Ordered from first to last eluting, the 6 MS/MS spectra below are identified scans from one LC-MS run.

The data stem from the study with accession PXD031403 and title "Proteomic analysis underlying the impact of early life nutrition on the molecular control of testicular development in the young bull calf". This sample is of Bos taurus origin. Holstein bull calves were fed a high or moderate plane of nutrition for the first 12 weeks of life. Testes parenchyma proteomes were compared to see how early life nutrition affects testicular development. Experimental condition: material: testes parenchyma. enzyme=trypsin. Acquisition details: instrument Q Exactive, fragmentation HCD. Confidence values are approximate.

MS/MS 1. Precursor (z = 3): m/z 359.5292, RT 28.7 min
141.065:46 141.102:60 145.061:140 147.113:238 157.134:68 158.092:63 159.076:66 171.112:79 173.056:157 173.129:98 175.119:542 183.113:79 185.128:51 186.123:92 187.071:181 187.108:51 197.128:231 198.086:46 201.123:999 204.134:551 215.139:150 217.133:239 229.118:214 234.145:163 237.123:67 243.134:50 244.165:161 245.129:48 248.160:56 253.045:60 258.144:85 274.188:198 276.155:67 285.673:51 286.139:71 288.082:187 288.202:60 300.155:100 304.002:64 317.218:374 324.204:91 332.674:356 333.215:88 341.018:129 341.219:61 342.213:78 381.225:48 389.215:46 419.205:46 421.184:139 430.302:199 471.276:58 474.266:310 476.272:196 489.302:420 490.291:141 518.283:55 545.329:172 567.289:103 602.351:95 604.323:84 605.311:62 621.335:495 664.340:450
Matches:
- LGELPADHPK (confidence 99%)
Modifications: none
Protein match: Serine/threonine-protein kinase N1 (PKN1, A1A4I4)
Location: 276-285
Annotated peaks: [(147.113, "y1"), (244.165, "y2"), (381.225, "y3"), (567.289, "y5"), (664.340, "y6"), (332.674, "y6(2+)"), (389.215, "y7(2+)"), (171.112, "b2"), (300.155, "b3")]
Probably mixed in: DGDILGK, charge 2, m/z 359.19; its peaks: b2 173.056, y2 204.134, b3 288.082, y3 317.218, y4 430.302, y5 545.329, y6 602.351

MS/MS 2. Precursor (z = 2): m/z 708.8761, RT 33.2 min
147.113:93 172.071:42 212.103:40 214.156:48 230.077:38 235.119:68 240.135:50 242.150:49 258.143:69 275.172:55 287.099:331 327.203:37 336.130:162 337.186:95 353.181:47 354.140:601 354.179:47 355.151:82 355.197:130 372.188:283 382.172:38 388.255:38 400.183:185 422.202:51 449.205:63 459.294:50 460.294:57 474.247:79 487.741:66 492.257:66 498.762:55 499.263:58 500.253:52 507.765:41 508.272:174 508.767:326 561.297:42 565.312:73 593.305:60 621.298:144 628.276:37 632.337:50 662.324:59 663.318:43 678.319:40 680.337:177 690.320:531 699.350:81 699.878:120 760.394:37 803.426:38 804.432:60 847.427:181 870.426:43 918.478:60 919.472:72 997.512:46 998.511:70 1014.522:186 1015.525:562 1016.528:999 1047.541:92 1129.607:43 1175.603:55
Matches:
- QLQSISQAAASGGAK (confidence 99%)
Modifications: none
Protein match: Cytoplasmic dynein 1 heavy chain 1 (DYNC1H1, E1BDX8)
Location: 4513-4527
Annotated peaks: [(147.113, "y1"), (275.172, "y3"), (561.297, "y7"), (632.337, "y8"), (760.394, "y9"), (847.427, "y10"), (1047.541, "y12"), (1175.603, "y13"), (242.150, "b2"), (258.143, "y3-NH3"), (372.188, "y9-NH3(2+)"), (353.181, "b3-NH3"), (214.156, "a2"), (699.878, "precursor-H2O(2+)")]
Probably mixed in: GGGDLPNSQEALQK, charge 2, m/z 707.35; its peaks: b3 172.071, b4 287.099, y3 388.255, b5 400.183, y4 459.294, y7 803.426, y9 1014.522

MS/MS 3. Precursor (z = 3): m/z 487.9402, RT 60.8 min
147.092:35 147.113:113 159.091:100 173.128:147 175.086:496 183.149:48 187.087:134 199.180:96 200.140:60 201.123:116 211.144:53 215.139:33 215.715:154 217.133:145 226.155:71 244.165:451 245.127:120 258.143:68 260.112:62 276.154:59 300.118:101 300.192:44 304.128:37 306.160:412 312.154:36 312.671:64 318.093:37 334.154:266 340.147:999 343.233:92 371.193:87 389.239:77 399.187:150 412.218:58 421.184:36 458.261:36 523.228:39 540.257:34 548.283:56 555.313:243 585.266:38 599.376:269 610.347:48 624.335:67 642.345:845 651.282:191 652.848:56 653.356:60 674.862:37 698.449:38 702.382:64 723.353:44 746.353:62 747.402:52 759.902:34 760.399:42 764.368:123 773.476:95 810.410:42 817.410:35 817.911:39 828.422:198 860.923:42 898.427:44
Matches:
- HQQEQLVPILEK (confidence 90%)
Modifications: none
Protein match: Fatty acid synthase (FASN, Q71SP7)
Location: 1109-1120
Annotated peaks: [(147.113, "y1"), (276.154, "y2"), (389.239, "y3"), (599.376, "y5"), (300.192, "y5(2+)"), (698.449, "y6"), (523.228, "b4"), (651.282, "b5"), (764.368, "b6"), (258.143, "y2-H2O"), (746.353, "b6-H2O")]
Probably mixed in: FWSPDVPK, charge 2, m/z 488.25; its peaks: y2 244.165, b2 334.154, y3 343.233, b3 421.184, y4 458.261, y5 555.313, y6 642.345, y7 828.422

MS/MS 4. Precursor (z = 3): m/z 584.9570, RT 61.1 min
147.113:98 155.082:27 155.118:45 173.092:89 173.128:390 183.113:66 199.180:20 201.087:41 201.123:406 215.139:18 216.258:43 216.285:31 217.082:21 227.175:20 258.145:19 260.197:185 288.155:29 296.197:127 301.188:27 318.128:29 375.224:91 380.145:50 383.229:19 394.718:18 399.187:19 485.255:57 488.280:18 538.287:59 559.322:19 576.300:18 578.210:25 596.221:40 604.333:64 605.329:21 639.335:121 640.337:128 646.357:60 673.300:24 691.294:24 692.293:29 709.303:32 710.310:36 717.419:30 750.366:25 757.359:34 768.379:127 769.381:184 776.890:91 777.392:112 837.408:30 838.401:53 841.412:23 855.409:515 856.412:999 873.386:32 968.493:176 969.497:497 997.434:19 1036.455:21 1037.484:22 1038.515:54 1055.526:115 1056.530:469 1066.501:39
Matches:
- AENTRWDYLTQVEK (confidence 90%)
Modifications: none
Protein match: Calcyclin-binding protein (CACYBP, Q3T168)
Location: 160-173
Annotated peaks: [(147.113, "y1"), (375.224, "y3"), (604.333, "y5"), (717.419, "y6"), (776.890, "y12(2+)"), (841.412, "y13(2+)"), (201.087, "b2"), (873.386, "b7"), (1036.455, "b8"), (258.145, "y2-H2O"), (768.379, "y12-NH3(2+)"), (173.092, "a2"), (777.392, "y12(2+) isotope")]
Probably mixed in: LSISETYDLK, charge 2, m/z 584.81; its peaks: b2 201.123, y2 260.197, y4 538.287, y5 639.335, y7 855.409, y8 968.493, y9 1055.526

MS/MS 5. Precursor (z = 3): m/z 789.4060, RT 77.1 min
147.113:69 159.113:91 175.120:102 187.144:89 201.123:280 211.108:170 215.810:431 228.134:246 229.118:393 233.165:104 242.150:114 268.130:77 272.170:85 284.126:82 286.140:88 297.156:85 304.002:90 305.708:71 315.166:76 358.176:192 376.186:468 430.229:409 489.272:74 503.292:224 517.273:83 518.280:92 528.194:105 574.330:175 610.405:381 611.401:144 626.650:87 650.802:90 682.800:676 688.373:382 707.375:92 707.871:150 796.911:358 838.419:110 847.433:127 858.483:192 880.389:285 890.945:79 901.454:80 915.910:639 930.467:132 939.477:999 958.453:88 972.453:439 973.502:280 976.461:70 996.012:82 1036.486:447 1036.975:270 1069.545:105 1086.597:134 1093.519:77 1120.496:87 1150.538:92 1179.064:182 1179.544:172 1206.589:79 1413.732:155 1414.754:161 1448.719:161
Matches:
- EVFLPSTPGLGMHVEVKDPEGK (confidence 90%)
Modifications: none
Protein match: TMED4 protein (TMED4, A4FV10)
Location: 80-101
Annotated peaks: [(147.113, "y1"), (430.229, "y4"), (901.454, "y8"), (796.911, "y15(2+)"), (890.945, "y17(2+)"), (939.477, "y18(2+)"), (996.012, "y19(2+)"), (1069.545, "y20(2+)"), (229.118, "b2"), (376.186, "b3"), (489.272, "b4"), (847.433, "b16(2+)"), (315.166, "y3-H2O"), (930.467, "y18-H2O(2+)"), (211.108, "b2-H2O"), (358.176, "b3-H2O"), (838.419, "b16-H2O(2+)"), (201.123, "a2"), (228.134, "GLG internal"), (268.130, "PST-H2O internal"), (284.126, "PEG internal"), (286.140, "PST internal")]

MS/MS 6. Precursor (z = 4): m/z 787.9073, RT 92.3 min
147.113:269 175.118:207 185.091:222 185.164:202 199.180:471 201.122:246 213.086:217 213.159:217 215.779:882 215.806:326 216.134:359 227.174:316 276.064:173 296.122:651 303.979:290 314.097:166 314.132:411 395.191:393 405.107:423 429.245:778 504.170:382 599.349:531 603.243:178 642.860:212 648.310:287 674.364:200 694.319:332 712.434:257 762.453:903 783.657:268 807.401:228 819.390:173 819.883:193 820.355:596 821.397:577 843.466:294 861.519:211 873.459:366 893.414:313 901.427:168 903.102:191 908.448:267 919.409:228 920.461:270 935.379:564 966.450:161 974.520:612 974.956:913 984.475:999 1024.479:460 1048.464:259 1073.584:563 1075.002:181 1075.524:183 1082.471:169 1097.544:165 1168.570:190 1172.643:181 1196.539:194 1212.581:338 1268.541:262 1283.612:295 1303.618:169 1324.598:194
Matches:
- LLSKTPELNLDQFHDKTPYTIMFGPDK (confidence 90%)
Modifications: none
Protein match: Calnexin (CANX, A7Z066)
Location: 168-194
Annotated peaks: [(147.113, "y1"), (694.319, "y6"), (807.401, "y7"), (908.448, "y8"), (1168.570, "y10"), (1303.618, "y22(2+)"), (903.102, "y23(3+)"), (227.174, "b2"), (199.180, "a2")]